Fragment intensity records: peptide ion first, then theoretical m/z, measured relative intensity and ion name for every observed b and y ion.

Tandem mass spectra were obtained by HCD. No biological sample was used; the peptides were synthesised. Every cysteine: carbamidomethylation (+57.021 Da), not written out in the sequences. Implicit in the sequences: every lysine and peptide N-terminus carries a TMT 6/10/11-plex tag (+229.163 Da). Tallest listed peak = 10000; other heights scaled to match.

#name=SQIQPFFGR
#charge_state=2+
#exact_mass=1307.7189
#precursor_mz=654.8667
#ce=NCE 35
| Mass | Relative | label |
| :--- | :--- | :--- |
| 175.119 | 3301 | y1 |
| 232.140 | 900 | y2 |
| 317.202 | 2500 | b1 |
| 379.209 | 900 | y3 |
| 445.261 | 5400 | b2 |
| 526.277 | 300 | y4 |
| 558.345 | 4800 | b3 |
| 623.330 | 3999 | y5 |
| 686.403 | 10000 | b4 |
| 751.389 | 1300 | y6 |
| 783.456 | 200 | b5 |
| 864.473 | 1400 | y7 |
| 930.525 | 1500 | b6 |
| 992.531 | 1100 | y8 |
| 1077.593 | 400 | b7 |
| 1134.615 | 700 | b8 |
//

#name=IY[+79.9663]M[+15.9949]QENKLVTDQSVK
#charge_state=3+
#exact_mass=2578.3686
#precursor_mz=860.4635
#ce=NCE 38
| Mass | Relative | label |
| :--- | :--- | :--- |
| 343.254 | 4500 | b1 |
| 376.276 | 10000 | y1 |
| 475.344 | 2600 | y2 |
| 562.376 | 3201 | y3 |
| 586.284 | 1200 | b2 |
| 690.435 | 7598 | y4 |
| 731.364 | 1400 | b7^2+ |
| 738.464 | 1500 | y9^2+ |
| 787.906 | 1500 | b8^2+ |
| 795.485 | 2000 | y10^2+ |
| 805.462 | 5601 | y5 |
| 837.441 | 1300 | b9^2+ |
| 906.509 | 5898 | y6 |
| 924.036 | 700 | y12^2+ |
| 945.478 | 1100 | b11^2+ |
| 1005.578 | 3101 | y7 |
| 1118.662 | 1400 | y8 |
//

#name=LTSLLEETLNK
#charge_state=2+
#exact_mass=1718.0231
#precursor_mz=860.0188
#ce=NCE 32
| Mass | Relative | label |
| :--- | :--- | :--- |
| 343.254 | 10000 | b1 |
| 376.276 | 6899 | y1 |
| 444.302 | 5601 | b2 |
| 490.319 | 7500 | y2 |
| 531.334 | 5698 | b3 |
| 603.403 | 3799 | y3 |
| 644.418 | 9302 | b4 |
| 704.450 | 6401 | y4 |
| 757.502 | 8301 | b5 |
| 833.493 | 7002 | y5 |
| 886.545 | 7700 | b6 |
| 962.536 | 8799 | y6 |
| 1015.587 | 5400 | b7 |
| 1075.620 | 9199 | y7 |
| 1116.635 | 4199 | b8 |
| 1188.704 | 2700 | y8 |
| 1229.719 | 2500 | b9 |
| 1275.736 | 4900 | y9 |
| 1343.762 | 3101 | b10 |
| 1376.783 | 9399 | y10 |
//

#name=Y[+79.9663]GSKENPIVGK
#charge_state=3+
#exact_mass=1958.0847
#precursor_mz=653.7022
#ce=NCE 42
| Mass | Relative | label |
| :--- | :--- | :--- |
| 371.755 | 200 | y5^2+ |
| 376.276 | 3201 | y1 |
| 433.297 | 10000 | y2 |
| 473.200 | 2100 | b1 |
| 487.759 | 1200 | b4^2+ |
| 530.221 | 600 | b2 |
| 532.366 | 9399 | y3 |
| 552.281 | 2400 | b5^2+ |
| 609.302 | 8501 | b6^2+ |
| 617.253 | 500 | b3 |
| 645.450 | 1500 | y4 |
| 657.828 | 3000 | b7^2+ |
| 671.927 | 400 | y8^2+ |
| 714.370 | 2100 | b8^2+ |
| 742.502 | 5698 | y5 |
| 743.953 | 1000 | y10^2+ |
| 763.905 | 800 | b9^2+ |
| 856.545 | 1100 | y6 |
| 985.588 | 300 | y7 |
| 1217.597 | 600 | b6 |
//

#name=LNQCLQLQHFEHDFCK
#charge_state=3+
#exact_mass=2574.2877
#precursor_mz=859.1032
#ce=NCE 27
| Mass | Relative | label |
| :--- | :--- | :--- |
| 343.254 | 300 | b1 |
| 376.276 | 500 | y1 |
| 468.234 | 100 | y5^2+ |
| 536.306 | 200 | y2 |
| 606.289 | 500 | y7^2+ |
| 674.819 | 1000 | y8^2+ |
| 682.869 | 800 | b9^2+ |
| 683.375 | 1100 | y3 |
| 738.848 | 100 | y9^2+ |
| 745.386 | 200 | b4 |
| 756.403 | 600 | b10^2+ |
| 795.390 | 300 | y10^2+ |
| 798.402 | 700 | y4 |
| 820.924 | 1100 | b11^2+ |
| 858.471 | 10000 | b5 |
| 889.454 | 300 | b12^2+ |
| 935.461 | 800 | y5 |
| 946.967 | 800 | b13^2+ |
| 986.529 | 300 | b6 |
| 1020.502 | 100 | b14^2+ |
| 1064.503 | 500 | y6 |
| 1099.613 | 200 | b7 |
| 1117.028 | 200 | y15^2+ |
| 1211.572 | 500 | y7 |
| 1227.672 | 400 | b8 |
//

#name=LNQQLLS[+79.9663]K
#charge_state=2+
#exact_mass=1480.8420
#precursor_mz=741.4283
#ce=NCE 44
| Mass | Relative | label |
| :--- | :--- | :--- |
| 343.254 | 9102 | b1 |
| 376.276 | 6401 | y1 |
| 457.297 | 7998 | b2 |
| 585.356 | 7202 | b3 |
| 713.414 | 10000 | b4 |
| 826.498 | 3701 | b5 |
| 939.582 | 1000 | b6 |
//

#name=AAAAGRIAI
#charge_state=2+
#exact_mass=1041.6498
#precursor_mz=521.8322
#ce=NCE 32
| Mass | Relative | label |
| :--- | :--- | :--- |
| 132.102 | 1100 | y1 |
| 203.139 | 3000 | y2 |
| 301.207 | 3799 | b1 |
| 316.223 | 300 | y3 |
| 364.224 | 10000 | b6^2+ |
| 372.244 | 1899 | b2 |
| 420.766 | 1700 | b7^2+ |
| 443.282 | 2600 | b3 |
| 456.285 | 4299 | b8^2+ |
| 472.324 | 100 | y4 |
| 514.319 | 2500 | b4 |
| 529.346 | 400 | y5 |
| 571.340 | 700 | b5 |
| 600.383 | 600 | y6 |
| 671.420 | 1100 | y7 |
| 742.457 | 2000 | y8 |
//

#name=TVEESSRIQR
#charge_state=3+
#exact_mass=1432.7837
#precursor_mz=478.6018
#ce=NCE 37
| Mass | Relative | label |
| :--- | :--- | :--- |
| 175.119 | 8999 | y1 |
| 208.634 | 300 | y3^2+ |
| 303.178 | 2300 | y2 |
| 330.201 | 400 | y5^2+ |
| 331.218 | 3101 | b1 |
| 373.717 | 6001 | y6^2+ |
| 416.262 | 4099 | y3 |
| 430.286 | 6699 | b2 |
| 438.238 | 3899 | y7^2+ |
| 502.760 | 1200 | y8^2+ |
| 509.772 | 5200 | b7^2+ |
| 552.294 | 3000 | y9^2+ |
| 559.329 | 10000 | b3 |
| 566.314 | 1000 | b8^2+ |
| 630.343 | 5498 | b9^2+ |
| 688.371 | 6401 | b4 |
| 775.404 | 1100 | b5 |
| 862.436 | 600 | b6 |
| 1004.512 | 500 | y8 |
| 1018.537 | 600 | b7 |
| 1103.580 | 800 | y9 |
//

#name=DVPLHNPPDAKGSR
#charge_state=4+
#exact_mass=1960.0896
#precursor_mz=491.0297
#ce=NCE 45
| Mass | Relative | label |
| :--- | :--- | :--- |
| 175.119 | 1400 | y1 |
| 262.151 | 200 | y2 |
| 319.172 | 400 | y3 |
| 320.521 | 100 | y7^3+ |
| 338.719 | 200 | y4^2+ |
| 345.197 | 6699 | b1 |
| 352.871 | 100 | y8^3+ |
| 374.237 | 5000 | y5^2+ |
| 396.234 | 400 | b5^2+ |
| 431.751 | 1300 | y6^2+ |
| 444.266 | 10000 | b2 |
| 453.256 | 300 | b6^2+ |
| 480.277 | 3799 | y7^2+ |
| 528.804 | 4199 | y8^2+ |
| 541.318 | 4299 | b3 |
| 585.825 | 600 | y9^2+ |
| 654.402 | 5801 | b4 |
| 747.467 | 500 | y5 |
| 791.461 | 100 | b5 |
| 862.494 | 200 | y6 |
| 959.547 | 700 | y7 |
| 1056.600 | 200 | y8 |
//

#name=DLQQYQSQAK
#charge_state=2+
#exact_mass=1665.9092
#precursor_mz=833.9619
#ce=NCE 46
| Mass | Relative | label |
| :--- | :--- | :--- |
| 345.197 | 10000 | b1 |
| 376.276 | 1700 | y1 |
| 447.313 | 1300 | y2 |
| 458.281 | 3101 | b2 |
| 575.371 | 400 | y3 |
| 586.340 | 3601 | b3 |
| 662.403 | 700 | y4 |
| 714.398 | 1801 | b4 |
| 790.462 | 200 | y5 |
| 877.462 | 400 | b5 |
| 953.525 | 100 | y6 |
| 1005.520 | 200 | b6 |
//

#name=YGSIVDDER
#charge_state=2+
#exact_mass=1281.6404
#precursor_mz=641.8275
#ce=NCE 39
| Mass | Relative | label |
| :--- | :--- | :--- |
| 175.119 | 3201 | y1 |
| 304.162 | 10000 | y2 |
| 393.234 | 900 | b1 |
| 419.188 | 1600 | y3 |
| 450.255 | 400 | b2 |
| 534.215 | 100 | y4 |
| 537.287 | 1300 | b3 |
| 633.284 | 100 | y5 |
| 650.371 | 1200 | b4 |
| 749.440 | 400 | b5 |
| 864.466 | 700 | b6 |
| 890.421 | 300 | y8 |
| 979.493 | 1100 | b7 |
| 1108.536 | 200 | b8 |
//

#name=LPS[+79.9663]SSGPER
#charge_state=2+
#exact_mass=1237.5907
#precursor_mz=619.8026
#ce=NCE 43
| Mass | Relative | label |
| :--- | :--- | :--- |
| 175.119 | 9399 | y1 |
| 304.162 | 1200 | y2 |
| 343.254 | 10000 | b1 |
| 401.214 | 900 | y3 |
| 440.307 | 200 | b2 |
| 458.236 | 1400 | y4 |
| 545.268 | 700 | y5 |
| 632.300 | 1000 | y6 |
| 781.369 | 700 | b5 |
//

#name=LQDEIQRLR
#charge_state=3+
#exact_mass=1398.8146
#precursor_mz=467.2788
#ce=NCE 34
| Mass | Relative | label |
| :--- | :--- | :--- |
| 175.119 | 5898 | y1 |
| 222.656 | 100 | y3^2+ |
| 286.685 | 300 | y4^2+ |
| 288.203 | 1500 | y2 |
| 343.227 | 2200 | y5^2+ |
| 343.254 | 1801 | b1 |
| 407.748 | 6699 | y6^2+ |
| 444.304 | 500 | y3 |
| 465.262 | 500 | y7^2+ |
| 471.313 | 2700 | b2 |
| 529.291 | 900 | y8^2+ |
| 556.817 | 1700 | b7^2+ |
| 572.363 | 700 | y4 |
| 586.340 | 10000 | b3 |
| 685.447 | 300 | y5 |
| 715.382 | 5000 | b4 |
| 814.489 | 300 | y6 |
| 828.466 | 600 | b5 |
| 929.516 | 300 | y7 |
| 956.525 | 400 | b6 |
//

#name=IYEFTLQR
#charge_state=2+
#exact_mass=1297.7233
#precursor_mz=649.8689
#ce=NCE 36
| Mass | Relative | label |
| :--- | :--- | :--- |
| 175.119 | 10000 | y1 |
| 303.178 | 1100 | y2 |
| 343.254 | 7300 | b1 |
| 416.262 | 600 | y3 |
| 506.318 | 1899 | b2 |
| 517.309 | 900 | y4 |
| 635.360 | 5801 | b3 |
| 664.378 | 3301 | y5 |
| 782.429 | 4399 | b4 |
| 793.420 | 1300 | y6 |
| 883.476 | 5698 | b5 |
| 956.484 | 7202 | y7 |
| 996.560 | 2500 | b6 |
| 1124.619 | 2600 | b7 |
//